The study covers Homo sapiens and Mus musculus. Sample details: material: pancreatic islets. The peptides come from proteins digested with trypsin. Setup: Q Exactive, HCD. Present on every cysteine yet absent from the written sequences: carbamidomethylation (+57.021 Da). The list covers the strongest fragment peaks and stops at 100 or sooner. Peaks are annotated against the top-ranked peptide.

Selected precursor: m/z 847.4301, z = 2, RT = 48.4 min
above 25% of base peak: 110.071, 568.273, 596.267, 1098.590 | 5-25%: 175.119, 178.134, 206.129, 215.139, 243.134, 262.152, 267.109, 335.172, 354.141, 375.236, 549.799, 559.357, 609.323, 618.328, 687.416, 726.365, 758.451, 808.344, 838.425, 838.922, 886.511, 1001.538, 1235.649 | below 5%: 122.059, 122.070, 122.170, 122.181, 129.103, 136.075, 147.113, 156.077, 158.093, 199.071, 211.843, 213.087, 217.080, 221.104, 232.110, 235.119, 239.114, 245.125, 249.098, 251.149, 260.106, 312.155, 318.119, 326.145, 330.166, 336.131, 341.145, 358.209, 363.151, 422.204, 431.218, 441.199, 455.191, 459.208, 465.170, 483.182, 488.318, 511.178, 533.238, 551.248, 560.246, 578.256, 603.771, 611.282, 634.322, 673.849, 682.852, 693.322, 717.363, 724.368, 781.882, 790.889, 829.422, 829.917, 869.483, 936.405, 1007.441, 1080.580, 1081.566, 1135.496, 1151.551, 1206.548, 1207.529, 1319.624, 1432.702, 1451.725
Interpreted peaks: y1 +R = 175.119, y2 +S = 262.152, y3 +L = 375.236, y4 +I = 488.318, y5 +A = 559.357, y6 +Q = 687.416, y7 +A = 758.451, y8 +Q = 886.511, y9 +D = 1001.538, y10 +P = 1098.590, y10^2+ = 549.799, y11 +H = 1235.649, y11^2+ = 618.328, y12^2+ +E = 682.852, y13 +S = 1451.725, y13^2+ = 726.365, y14^2+ +E = 790.889, b2 +LE = 243.134, b3 +S = 330.166, b4 +E = 459.208, b5 +H = 596.267, b6 +P = 693.322, b7 +D = 808.344, b8 +Q = 936.405, b9 +A = 1007.441, b10 +Q = 1135.496, b11 +A = 1206.548, b11^2+ = 603.771, b12 +I = 1319.624, b13 +L = 1432.702, y1-NH3 = 158.093, y2-NH3 = 245.125, y3-NH3 = 358.209, y8-NH3 = 869.483, y10-H2O = 1080.580, y10-NH3 = 1081.566, y11-H2O^2+ = 609.323, y12-H2O^2+ = 673.849, y13-H2O^2+ = 717.363, y14-H2O^2+ = 781.882, b3-H2O = 312.155, b4-H2O = 441.199, b5-H2O = 578.256, a2 = 215.139, a5 = 568.273, p-H2O^2+ = 838.425, p-NH3^2+ = 838.922, internal ES-H2O = 199.071, internal PD = 213.087, internal ES = 217.080, internal HP = 235.119, internal EH-CO = 239.114, internal EH-H2O = 249.098, internal EH = 267.109, internal SEH-H2O = 336.131, internal PDQ = 341.145, internal SEH = 354.141, internal ESEH = 483.182, internal PDQAQA = 611.282, H immonium = 110.071
Peptide call: LESEHPDQAQAILSR [99%]
Molecular formula: C71H116N22O26; Calculated mass: 1692.8431 Da; Precursor mass error: +1.5 ppm; Cleavages seen: 14 of 14; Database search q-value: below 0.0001